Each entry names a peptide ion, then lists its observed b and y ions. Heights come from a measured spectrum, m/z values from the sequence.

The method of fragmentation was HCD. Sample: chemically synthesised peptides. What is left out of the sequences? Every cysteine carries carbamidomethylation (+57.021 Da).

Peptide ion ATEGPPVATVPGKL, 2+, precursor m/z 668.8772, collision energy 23
132.102 1 y(1)
173.092 9 b(2)
260.197 2 y(2)
302.135 2 b(3)
317.218 4 y(3)
359.156 8 b(4)
414.271 100 y(4)
441.276 1 y(9) 2+
456.209 2 b(5)
489.803 27 y(10) 2+
513.340 8 y(5)
518.313 5 y(11) 2+
553.262 1 b(6)
582.835 9 y(12) 2+
603.330 1 b(13) 2+
614.387 5 y(6)
633.359 3 y(13) 2+
652.330 5 b(7)
685.424 10 y(7)
723.367 3 b(8)
784.493 1 y(8)
824.415 3 b(9)
881.545 9 y(9)
923.483 25 b(10)
978.598 20 y(10)
1020.536 1 b(11)
1035.620 20 y(11)
1077.557 1 b(12)
1164.662 7 y(12)

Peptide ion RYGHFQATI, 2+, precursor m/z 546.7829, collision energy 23
132.102 2 y(1)
233.150 16 y(2)
257.630 1 b(4) 2+
304.187 5 y(3)
320.172 1 b(2)
331.164 1 b(5) 2+
377.193 1 b(3)
395.193 43 b(6) 2+
430.712 85 b(7) 2+
432.245 6 y(4)
481.236 100 b(8) 2+
514.252 15 b(4)
579.314 4 y(5)
661.320 16 b(5)
716.373 1 y(6)
773.394 1 y(7)
789.379 14 b(6)
860.416 15 b(7)
961.464 2 b(8)

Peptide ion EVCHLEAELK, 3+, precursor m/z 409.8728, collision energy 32
147.113 76 y(1)
229.118 9 b(2)
260.197 100 y(2)
389.239 8 y(3)
420.235 47 y(7) 2+
460.277 38 y(4)
500.250 54 y(8) 2+
549.784 3 y(9) 2+
589.319 33 y(5)
702.403 42 y(6)

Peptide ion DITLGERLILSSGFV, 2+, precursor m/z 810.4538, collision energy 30
118.086 9 y(1)
229.118 26 b(2)
265.155 65 y(2)
322.176 13 y(3)
330.166 29 b(3)
409.208 14 y(4)
443.250 3 b(4)
449.753 7 b(8) 2+
496.240 16 y(5)
500.271 3 b(5)
506.295 13 b(9) 2+
562.837 9 b(10) 2+
606.353 3 b(11) 2+
609.324 13 y(6)
785.415 13 b(7)
898.499 32 b(8)
991.594 6 y(9)
1011.583 90 b(9)
1120.636 5 y(10)
1124.667 90 b(10)
1177.658 33 y(11)
1211.699 38 b(11)
1290.742 11 y(12)
1298.731 22 b(12)
1355.753 100 b(13)
1391.789 10 y(13)
1502.821 9 b(14)

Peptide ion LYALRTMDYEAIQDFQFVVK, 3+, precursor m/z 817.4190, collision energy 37
147.113 41 y(1)
173.128 4 y(3) 2+
246.181 41 y(2)
277.155 29 b(2)
345.250 19 y(3)
348.192 17 b(3)
482.750 5 b(8) 2+
492.318 38 y(4)
617.377 7 b(5)
620.377 9 y(5)
767.445 23 y(6)
849.465 8 b(7)
882.472 23 y(7)
964.492 100 b(8)
995.491 6 y(16) 2+
1010.531 21 y(8)
1087.551 6 y(18) 2+
1123.615 6 y(9)
1127.555 20 b(9)
1256.598 53 b(10)
1327.635 44 b(11)
1440.719 6 b(12)

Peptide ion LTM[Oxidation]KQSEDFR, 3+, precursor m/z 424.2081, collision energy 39
175.119 44 y(1)
215.139 6 b(2)
322.187 100 y(2)
437.214 17 y(3)
455.225 8 y(7) 2+
653.289 30 y(5)
781.348 24 y(6)
909.442 19 y(7)

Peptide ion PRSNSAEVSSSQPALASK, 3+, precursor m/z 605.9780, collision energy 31
147.113 5 y(1)
234.145 11 y(2)
254.161 2 b(2)
271.638 4 b(5) 2+
293.682 8 y(6) 2+
305.182 15 y(3)
307.156 6 b(6) 2+
371.678 40 b(7) 2+
401.227 1 y(8) 2+
418.266 7 y(4)
421.212 15 b(8) 2+
455.236 3 b(4)
464.728 15 b(9) 2+
489.303 4 y(5)
508.244 3 b(10) 2+
542.268 12 b(5)
551.760 3 b(11) 2+
586.356 94 y(6)
613.305 23 b(6)
615.789 4 b(12) 2+
699.834 2 b(14) 2+
714.414 8 y(7)
742.348 100 b(7)
756.376 4 b(15) 2+
801.446 24 y(8)
841.416 26 b(8)
888.479 24 y(9)
928.448 9 b(9)
975.511 34 y(10)
1015.480 3 b(10)
1074.579 6 y(11)
1102.512 3 b(11)
1203.622 2 y(12)
1230.571 3 b(12)